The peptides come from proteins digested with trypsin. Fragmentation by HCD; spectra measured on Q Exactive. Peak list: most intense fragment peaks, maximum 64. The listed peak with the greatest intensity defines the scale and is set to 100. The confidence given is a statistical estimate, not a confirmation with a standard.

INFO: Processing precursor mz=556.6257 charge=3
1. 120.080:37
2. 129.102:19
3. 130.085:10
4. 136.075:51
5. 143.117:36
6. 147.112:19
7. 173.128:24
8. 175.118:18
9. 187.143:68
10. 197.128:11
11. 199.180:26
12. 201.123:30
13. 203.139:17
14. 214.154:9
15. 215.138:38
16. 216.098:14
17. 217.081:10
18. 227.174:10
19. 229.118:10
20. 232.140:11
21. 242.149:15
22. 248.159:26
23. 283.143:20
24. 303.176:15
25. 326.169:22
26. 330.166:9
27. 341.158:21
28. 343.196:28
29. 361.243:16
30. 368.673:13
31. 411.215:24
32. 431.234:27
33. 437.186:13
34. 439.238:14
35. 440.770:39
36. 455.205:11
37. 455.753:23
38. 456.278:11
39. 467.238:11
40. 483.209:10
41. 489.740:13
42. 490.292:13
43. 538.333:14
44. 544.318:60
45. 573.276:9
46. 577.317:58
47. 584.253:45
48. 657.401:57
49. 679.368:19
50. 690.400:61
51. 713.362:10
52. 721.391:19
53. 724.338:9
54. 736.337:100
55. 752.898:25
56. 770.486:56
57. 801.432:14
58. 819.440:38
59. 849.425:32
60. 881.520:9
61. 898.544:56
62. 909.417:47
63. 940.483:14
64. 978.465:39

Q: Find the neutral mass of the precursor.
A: In daltons, 1666.855, from (m/z − 1.00728) × 3.

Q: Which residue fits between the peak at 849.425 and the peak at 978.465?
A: The observed gap, 129.040, agrees with the residue mass of glutamate (E), 129.043.

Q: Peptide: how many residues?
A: Number of residues: 14.

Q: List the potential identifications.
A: YFRPGDIELSEITK - almost certain

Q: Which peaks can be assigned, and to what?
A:
imm(F) 120.080
y1-H2O 129.102
y1-NH3 130.085
imm(Y) 136.075
y1 147.112
y2 248.159
a2 283.143
ELS internal 330.166
y3 361.243
b6++ 368.673
b3 467.238
b8++ 489.740
y5 577.317
y12++ 679.368
y6 690.400
b6 736.337
y13++ 752.898
y7-H2O 801.432
y7 819.440
b7 849.425
b8 978.465

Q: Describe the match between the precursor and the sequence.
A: m/z calculated: 556.6262. Resulting error: -0.8 ppm.